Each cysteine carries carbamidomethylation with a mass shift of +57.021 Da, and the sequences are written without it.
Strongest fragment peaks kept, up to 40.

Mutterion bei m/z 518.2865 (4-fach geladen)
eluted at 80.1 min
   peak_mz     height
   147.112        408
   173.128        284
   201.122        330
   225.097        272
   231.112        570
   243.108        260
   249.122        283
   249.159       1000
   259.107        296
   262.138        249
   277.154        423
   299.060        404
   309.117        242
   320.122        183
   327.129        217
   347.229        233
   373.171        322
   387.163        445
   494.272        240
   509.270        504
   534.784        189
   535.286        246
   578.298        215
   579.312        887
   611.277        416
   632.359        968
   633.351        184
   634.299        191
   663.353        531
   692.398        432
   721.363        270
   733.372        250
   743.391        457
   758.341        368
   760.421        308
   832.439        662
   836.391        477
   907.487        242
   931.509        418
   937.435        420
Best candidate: YIINQIGISHVVVDKEDK [near certain]
PTMs: none
Backbone bonds with an ion: 10 of 17
Protein: Long-chain-fatty-acid--CoA ligase (MEDL_50360, A0A8S3U202)
Location: 173-190
Order not shown by the fragments: Y1-I2, I3-I6, G7-I8, D14-E16
Interpreted peaks:
y_1	147.112
a_2	249.159
y_2	262.138
b_2	277.154
y_3-18	373.171
y_9^2	534.784
y_10^2	578.298
y_5	634.299
y_12^2	663.353
y_6	733.372
y_7	832.439
y_8	931.509
Likely co-fragmented peptide: VTDWTTWK (2+), giving b_2 201.122, y_4 535.286, y_5 721.363, y_6 836.391, y_7 937.435

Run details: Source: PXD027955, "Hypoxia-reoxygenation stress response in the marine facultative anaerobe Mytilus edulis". Sampled organism(s): Mytilus edulis. The protease here was trypsin. Instrument | Q Exactive.